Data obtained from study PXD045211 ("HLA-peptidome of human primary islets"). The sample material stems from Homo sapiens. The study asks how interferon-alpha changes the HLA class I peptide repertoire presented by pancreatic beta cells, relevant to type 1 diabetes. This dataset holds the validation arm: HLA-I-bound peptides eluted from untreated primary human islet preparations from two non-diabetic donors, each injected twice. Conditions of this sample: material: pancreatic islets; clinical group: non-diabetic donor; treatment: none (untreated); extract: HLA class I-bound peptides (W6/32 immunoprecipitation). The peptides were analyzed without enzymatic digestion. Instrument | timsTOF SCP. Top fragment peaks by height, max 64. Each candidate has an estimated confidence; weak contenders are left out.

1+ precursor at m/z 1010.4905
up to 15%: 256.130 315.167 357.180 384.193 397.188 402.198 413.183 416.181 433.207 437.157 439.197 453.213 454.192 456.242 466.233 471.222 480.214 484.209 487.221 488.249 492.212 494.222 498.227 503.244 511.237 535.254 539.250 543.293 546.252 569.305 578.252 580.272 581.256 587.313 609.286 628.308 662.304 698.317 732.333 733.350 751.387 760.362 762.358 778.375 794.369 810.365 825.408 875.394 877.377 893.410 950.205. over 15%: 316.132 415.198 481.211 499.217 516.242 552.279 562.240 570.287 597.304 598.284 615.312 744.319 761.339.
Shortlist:
1. SLNSNVYDV - almost certain
Modified residues: none; Precursor error: +11.5 ppm; Explained intensity: 45%; Cleavages seen: 7 of 8; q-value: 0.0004; Species: Homo sapiens
Annotation:
315.167,b3
384.193,b4-H2O
402.198,b4
415.198,internal NSNV
488.249,a5
492.212,internal NVYD
498.227,b5-H2O
499.217,b5-NH3
516.242,b5
587.313,a6
597.304,b6-H2O
598.284,b6-NH3
609.286,y5
615.312,b6
760.362,b7-H2O
778.375,b7
810.365,y7
875.394,b8-H2O
893.410,b8